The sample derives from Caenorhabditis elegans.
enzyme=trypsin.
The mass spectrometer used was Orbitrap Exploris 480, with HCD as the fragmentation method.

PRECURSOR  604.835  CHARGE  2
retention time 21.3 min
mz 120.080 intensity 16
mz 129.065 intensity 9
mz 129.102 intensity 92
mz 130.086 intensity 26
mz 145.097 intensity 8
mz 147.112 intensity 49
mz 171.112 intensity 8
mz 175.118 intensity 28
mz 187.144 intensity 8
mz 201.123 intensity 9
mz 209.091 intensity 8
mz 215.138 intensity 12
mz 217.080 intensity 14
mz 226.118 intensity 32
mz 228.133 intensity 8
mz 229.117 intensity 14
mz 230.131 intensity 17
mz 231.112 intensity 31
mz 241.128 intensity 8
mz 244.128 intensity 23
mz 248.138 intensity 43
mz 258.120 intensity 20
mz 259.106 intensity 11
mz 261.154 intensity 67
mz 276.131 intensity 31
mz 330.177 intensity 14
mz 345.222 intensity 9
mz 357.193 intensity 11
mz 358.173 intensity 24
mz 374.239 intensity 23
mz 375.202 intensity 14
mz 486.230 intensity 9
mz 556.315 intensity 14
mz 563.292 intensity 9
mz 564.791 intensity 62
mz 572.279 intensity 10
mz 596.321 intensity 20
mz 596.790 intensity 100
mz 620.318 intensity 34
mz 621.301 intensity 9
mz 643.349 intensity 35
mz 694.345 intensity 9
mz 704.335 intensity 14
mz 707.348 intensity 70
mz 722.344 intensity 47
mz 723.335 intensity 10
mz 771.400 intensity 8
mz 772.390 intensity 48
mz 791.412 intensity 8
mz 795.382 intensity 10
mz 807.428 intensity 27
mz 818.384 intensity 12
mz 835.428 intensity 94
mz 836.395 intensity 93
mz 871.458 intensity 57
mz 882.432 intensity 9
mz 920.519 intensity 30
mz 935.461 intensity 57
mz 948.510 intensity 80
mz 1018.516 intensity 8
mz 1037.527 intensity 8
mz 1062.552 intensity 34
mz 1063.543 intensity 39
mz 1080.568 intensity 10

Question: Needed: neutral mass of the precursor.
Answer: That works out to 1207.655 Da: (m/z − 1.00728) × 2.

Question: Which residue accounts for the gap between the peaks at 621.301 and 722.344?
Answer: Difference 101.043, in line with threonine (T) (residue mass 101.048).

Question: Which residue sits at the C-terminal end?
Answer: Lysine [K].

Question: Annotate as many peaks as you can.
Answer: 147.112: y1 | 261.154: y2 | 374.239: y3 | 621.301: b5 | 722.344: b6 | 835.428: b7 | 948.510: b8 | 1062.552: b9 | 129.102: y1-18 | 130.086: y1-17 | 244.128: y2-17 | 241.128: b2-17 | 704.335: b6-18 | 694.345: a6 | 807.428: a7 | 920.519: a8 | 596.321: precursor-17^2

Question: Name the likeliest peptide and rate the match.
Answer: TRYEATILNK
Est. probability: 99%
Close rivals: none found

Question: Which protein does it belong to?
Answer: Dicer-related helicase (drh-1, G5EDI8), residues 708 to 717.

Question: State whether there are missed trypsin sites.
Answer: Missed sites: 1, after R2.